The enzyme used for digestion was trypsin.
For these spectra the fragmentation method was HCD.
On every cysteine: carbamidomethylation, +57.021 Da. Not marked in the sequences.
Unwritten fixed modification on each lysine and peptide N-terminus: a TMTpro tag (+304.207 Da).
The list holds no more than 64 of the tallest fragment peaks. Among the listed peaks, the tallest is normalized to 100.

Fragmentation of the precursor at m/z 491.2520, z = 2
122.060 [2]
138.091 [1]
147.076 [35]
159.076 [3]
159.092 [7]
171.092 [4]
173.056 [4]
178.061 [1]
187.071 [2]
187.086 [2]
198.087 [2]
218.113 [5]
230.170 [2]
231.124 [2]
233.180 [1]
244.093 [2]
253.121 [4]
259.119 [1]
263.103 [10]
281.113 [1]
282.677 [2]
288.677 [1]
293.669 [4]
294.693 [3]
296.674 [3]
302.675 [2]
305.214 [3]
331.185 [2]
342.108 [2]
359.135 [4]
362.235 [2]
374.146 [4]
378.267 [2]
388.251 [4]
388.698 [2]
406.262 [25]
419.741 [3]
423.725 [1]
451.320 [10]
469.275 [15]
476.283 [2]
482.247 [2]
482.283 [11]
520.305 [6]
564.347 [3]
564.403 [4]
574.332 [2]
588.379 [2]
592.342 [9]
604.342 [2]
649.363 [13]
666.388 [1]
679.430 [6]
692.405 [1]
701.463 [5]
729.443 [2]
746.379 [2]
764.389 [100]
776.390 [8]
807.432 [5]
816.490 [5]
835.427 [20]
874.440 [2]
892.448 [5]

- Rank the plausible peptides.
  TWGDAGA [firm, 99%]

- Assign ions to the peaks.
  * 147.076 = y2
* 218.113 = y3
* 406.262 = b1
* 592.342 = b2
* 649.363 = b3
* 764.389 = b4
* 835.427 = b5
* 892.448 = b6
* 574.332 = b2-H2O
* 746.379 = b4-H2O
* 874.440 = b6-H2O
* 378.267 = a1
* 564.347 = a2
* 807.432 = a5
* 482.247 = precursor-H2O²⁺
* 159.076 = internal DA-CO
* 173.056 = internal GD
* 187.071 = internal DA
* 244.093 = internal GDA
* 359.135 = internal WGD
* 159.092 = W immonium
* 305.214 = cleaved tag

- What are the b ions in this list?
  b1, b2, b3, b4, b5 and b6.

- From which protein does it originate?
  cAMP-dependent protein kinase type II-beta regulatory subunit (Prkar2b, P31324), residues 57 to 63.

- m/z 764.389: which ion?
  m/z 764.389, ion b4, the first 4 residues (TWGD), charge 1+.

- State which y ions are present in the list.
  y2 and y3.